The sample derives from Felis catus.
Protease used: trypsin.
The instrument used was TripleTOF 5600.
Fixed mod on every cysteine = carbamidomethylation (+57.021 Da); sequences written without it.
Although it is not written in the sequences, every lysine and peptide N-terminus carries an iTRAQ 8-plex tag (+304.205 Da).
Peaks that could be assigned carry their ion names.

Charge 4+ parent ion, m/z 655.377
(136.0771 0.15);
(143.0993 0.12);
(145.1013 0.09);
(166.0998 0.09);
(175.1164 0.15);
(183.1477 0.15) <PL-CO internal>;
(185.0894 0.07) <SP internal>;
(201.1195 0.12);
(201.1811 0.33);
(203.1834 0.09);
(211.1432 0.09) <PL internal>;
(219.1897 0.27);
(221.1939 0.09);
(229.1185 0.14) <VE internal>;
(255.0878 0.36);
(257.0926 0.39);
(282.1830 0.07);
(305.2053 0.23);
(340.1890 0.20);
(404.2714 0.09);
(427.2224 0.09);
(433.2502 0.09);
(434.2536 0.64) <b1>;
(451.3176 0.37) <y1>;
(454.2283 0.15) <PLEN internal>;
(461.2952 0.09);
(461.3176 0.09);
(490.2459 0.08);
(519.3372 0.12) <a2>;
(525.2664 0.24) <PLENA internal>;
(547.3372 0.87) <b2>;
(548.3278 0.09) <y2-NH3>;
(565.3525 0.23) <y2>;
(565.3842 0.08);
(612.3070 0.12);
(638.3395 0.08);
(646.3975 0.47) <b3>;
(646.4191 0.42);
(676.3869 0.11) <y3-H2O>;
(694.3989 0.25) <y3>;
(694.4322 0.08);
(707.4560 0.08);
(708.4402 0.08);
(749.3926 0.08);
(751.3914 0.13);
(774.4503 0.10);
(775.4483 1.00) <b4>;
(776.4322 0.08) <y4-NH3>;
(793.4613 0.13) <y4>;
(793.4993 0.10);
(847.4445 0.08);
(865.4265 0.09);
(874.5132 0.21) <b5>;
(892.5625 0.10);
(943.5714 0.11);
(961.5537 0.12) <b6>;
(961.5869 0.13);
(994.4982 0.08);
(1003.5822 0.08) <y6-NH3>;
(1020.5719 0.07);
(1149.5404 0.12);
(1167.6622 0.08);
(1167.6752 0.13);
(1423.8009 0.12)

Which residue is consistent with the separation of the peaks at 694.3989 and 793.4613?
A difference of 99.0624 is observed; it matches valine (V), residue mass 99.0684.

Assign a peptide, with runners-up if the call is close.
ELVEVSPLENAIQVVENK
Conf.: 99%

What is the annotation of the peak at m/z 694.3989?
Peak at m/z 694.3989, assigned y3: the last 3 residues (ENK), charge 1+.